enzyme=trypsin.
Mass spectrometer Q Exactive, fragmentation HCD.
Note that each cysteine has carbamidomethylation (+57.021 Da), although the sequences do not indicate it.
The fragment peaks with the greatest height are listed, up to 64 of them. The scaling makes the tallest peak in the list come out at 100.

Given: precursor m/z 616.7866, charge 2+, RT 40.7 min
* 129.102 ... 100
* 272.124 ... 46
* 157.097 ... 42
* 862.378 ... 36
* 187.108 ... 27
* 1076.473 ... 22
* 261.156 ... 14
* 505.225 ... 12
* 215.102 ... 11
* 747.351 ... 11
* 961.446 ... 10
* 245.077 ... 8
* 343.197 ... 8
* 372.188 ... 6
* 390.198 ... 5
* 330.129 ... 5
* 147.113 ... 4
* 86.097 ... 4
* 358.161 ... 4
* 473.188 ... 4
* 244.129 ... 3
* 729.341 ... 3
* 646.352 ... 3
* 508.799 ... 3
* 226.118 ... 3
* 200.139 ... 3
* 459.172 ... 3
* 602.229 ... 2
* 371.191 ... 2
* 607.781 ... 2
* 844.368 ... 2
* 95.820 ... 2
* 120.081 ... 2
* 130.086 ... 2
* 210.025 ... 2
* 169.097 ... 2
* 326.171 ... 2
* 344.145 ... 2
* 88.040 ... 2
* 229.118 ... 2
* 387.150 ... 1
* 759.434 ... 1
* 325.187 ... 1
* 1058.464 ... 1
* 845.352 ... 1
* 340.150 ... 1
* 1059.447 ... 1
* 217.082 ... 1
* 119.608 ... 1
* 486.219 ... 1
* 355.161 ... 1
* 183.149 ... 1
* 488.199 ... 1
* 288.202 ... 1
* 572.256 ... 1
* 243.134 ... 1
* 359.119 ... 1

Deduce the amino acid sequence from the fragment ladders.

The precursor at m/z 616.7866, charge 2+, has a neutral mass of 1231.559 Da.

y fragments, read from the C-terminus, starting with one water and one proton (19.018):
y1 147.113: +128.095 = K
y2 261.156: +114.043 = N
y3 390.198: +129.042 = E
y4 505.225: +115.027 = D
y6 747.351: +242.126 = a gap consistent with E + L/I, or K + N
y7 862.378: +115.027 = D
y8 961.446: +99.068 = V
y9 1076.473: +115.027 = D
From the last y ion to the whole peptide (MH+): 156.09 = a gap consistent with R, or G + V

From a start of one proton (1.007), the b ions read from the N-terminal end:
b ion 157.097: +156.090 = a gap consistent with R, or G + V
b ion 272.124: +115.027 = D
b ion 371.191: +99.067 = V
b ion 486.219: +115.028 = D

Together the steps give [156.090 Da]DVD[242.126 Da]DENK, with each open stretch written as its mass.

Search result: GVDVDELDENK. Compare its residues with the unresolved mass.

GV accounts for the 156.090 gap (calc. 156.090).
EL accounts for the 242.126 gap (calc. 242.127).
The peptide's calculated mass is 1231.557 Da.

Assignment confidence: 0.99
Marked peaks: a2 (129.102), b3 (272.124), b2 (157.097), y7 (862.378), int. VD-CO (187.108), y9 (1076.473), y2 (261.156), y4 (505.225), int. VD (215.102), y6 (747.351), y8 (961.446), int. DE (245.077), a4 (343.197), y3-H2O (372.188), y3 (390.198), int. DVD (330.129), y1 (147.113), immonium L/I (86.097), int. DEL (358.161), int. DELD (473.188), a3 (244.129), y6-H2O (729.341), int. DVDE (459.172), b4 (371.191), parent-H2O^2+ (607.781), y7-H2O (844.368), y1-NH3 (130.086), int. VDE (344.145), immonium D (88.040), int. LD (229.118), y9-H2O (1058.464), y7-NH3 (845.352), int. DEL-H2O (340.150), y9-NH3 (1059.447), int. DE-CO (217.082), b5 (486.219), y4-NH3 (488.199), int. EL (243.134), int. DEN (359.119)